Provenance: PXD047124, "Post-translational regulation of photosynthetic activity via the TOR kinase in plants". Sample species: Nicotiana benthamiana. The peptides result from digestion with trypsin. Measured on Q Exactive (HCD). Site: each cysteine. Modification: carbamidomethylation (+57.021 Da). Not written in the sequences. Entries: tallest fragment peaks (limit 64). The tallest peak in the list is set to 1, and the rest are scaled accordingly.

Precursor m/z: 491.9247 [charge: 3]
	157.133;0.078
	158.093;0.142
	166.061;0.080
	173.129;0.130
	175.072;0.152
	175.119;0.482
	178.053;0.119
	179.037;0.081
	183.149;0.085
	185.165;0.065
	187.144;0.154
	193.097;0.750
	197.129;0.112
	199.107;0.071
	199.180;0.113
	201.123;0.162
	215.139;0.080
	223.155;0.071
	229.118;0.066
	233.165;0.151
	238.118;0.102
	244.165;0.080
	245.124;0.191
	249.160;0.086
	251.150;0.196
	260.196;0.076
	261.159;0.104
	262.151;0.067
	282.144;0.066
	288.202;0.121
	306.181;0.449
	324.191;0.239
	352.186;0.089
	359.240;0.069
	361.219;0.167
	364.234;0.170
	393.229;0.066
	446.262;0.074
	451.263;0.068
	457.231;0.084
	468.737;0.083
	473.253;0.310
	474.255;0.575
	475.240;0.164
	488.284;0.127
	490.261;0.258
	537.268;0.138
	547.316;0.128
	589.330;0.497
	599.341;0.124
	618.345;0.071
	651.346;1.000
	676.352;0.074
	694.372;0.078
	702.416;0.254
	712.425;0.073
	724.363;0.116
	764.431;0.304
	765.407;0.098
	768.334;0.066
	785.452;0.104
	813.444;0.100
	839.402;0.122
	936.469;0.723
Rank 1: SSLLHPYETDALK, probability 90%
Mods: none
Formula: C66H104N16O22
Calculated monoisotopic mass: 1472.7511 Da
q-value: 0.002
Precursor neutral mass: 1472.752 Da
Peptide ends: one end was not made by the enzyme
Interpreted peaks: {"y2+": 260.20, "y4+": 446.26, "y6+": 676.35, "y8+": 936.47, "y8++": 468.74, "y9++": 537.27, "b2+": 175.07}